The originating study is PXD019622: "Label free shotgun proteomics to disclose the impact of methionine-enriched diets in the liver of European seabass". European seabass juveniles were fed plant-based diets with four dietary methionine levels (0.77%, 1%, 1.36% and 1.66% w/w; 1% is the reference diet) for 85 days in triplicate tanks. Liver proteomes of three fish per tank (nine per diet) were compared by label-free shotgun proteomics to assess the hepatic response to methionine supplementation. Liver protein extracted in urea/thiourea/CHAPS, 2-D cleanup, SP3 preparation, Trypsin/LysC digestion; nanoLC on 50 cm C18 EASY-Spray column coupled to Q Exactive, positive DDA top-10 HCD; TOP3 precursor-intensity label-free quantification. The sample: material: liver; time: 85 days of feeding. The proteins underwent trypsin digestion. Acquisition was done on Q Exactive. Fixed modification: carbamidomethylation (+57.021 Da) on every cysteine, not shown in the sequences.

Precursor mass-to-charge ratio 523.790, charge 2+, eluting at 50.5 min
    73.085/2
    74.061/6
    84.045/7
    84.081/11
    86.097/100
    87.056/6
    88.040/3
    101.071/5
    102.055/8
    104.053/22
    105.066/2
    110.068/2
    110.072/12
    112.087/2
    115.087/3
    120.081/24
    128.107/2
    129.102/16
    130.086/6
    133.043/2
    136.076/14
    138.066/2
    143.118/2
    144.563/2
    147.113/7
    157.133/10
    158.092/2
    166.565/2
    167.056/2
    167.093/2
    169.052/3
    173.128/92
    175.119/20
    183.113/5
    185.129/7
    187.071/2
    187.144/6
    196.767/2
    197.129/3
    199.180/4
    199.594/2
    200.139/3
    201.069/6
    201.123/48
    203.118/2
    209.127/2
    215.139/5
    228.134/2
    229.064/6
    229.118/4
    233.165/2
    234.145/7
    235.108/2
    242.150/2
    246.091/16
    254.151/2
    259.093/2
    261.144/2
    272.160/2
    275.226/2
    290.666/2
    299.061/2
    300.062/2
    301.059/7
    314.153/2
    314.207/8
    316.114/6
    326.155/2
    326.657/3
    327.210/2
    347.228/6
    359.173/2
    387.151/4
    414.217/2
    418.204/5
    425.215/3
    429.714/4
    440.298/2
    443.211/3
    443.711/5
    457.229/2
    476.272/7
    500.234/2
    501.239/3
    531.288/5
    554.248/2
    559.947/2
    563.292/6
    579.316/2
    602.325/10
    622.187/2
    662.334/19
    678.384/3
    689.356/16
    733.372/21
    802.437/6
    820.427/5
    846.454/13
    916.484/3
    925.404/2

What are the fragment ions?
86.097 imm L/I | 173.128 a2 | 201.123 b2 | 733.372 y7 | 662.334 y6 | 129.102 y1-H2O | 846.454 y8 | 84.081 imm K-NH3 | 157.133 internal LA-CO | 102.055 imm E | 314.207 b3 | 234.145 y2 | 185.129 internal LA | 476.272 y4 | 84.045 imm E-H2O | 147.113 y1 | 130.086 y1-NH3 | 316.114 internal GEE | 347.228 y3 | 183.113 b2-H2O | 387.151 internal AGEE | 242.150 internal LAG | 187.071 internal GE | 259.093 internal EE

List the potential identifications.
SILAGEELSK, confident, 99%